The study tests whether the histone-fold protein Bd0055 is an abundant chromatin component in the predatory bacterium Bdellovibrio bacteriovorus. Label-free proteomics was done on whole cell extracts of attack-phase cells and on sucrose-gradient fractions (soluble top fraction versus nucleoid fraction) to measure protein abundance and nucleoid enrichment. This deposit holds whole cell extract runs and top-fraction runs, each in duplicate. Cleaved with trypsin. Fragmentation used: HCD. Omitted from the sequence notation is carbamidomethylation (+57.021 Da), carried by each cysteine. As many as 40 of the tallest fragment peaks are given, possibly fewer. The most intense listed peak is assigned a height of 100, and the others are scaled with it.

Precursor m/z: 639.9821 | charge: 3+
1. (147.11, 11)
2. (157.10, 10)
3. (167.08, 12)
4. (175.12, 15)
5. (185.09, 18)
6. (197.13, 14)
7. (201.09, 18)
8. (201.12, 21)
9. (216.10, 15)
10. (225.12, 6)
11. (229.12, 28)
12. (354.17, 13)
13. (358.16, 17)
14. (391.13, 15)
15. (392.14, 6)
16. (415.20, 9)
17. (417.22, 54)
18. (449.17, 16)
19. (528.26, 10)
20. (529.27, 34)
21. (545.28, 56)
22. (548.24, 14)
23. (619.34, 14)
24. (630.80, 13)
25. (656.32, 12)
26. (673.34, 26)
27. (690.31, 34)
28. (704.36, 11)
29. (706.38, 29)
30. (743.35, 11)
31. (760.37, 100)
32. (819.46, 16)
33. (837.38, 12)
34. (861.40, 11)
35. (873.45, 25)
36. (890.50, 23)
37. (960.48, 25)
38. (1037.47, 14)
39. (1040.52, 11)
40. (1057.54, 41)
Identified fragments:
- 175.12: y1+ +R
- 417.22: y4+ +GAN
- 545.28: y5+ +Q
- 673.34: y6+ +Q
- 760.37: y7+ +S
- 873.45: y8+ +I
- 960.48: y9+ +S
- 1057.54: y10+ +P
- 529.27: y10++
- 229.12: b2+ +ID
- 358.16: b3+ +E
- 861.40: b8+
- 528.26: y5-NH3+
- 656.32: y6-NH3+
- 743.35: y7-NH3+
- 201.12: a2+
- 157.10: GV internal
- 167.08: PS-H2O internal
- 185.09: PS internal
- 201.09: AE internal
- 216.10: SQ internal
- 392.14: DEF internal
- 449.17: DEFG internal
Candidate sequences:
1) IDEFGVAEPSISQQGANR: 99%
Modified residues: none
Calculated mass: 1916.9228 Da
Matched intensity: 69%
Cleavages seen: 10 of 17
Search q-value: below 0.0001
Neutral mass: 1916.924 Da
Order not shown by the fragments: I1-D2, F4-E8, G15-N17
Probable co-eluting peptide: NEM(ox)ALSPDFIK, charge 2, m/z 640.81; its peaks: y1+ 147.11, b3+ 391.13, y5+ 619.34, y6+ 706.38, y7+ 819.46, y8+ 890.50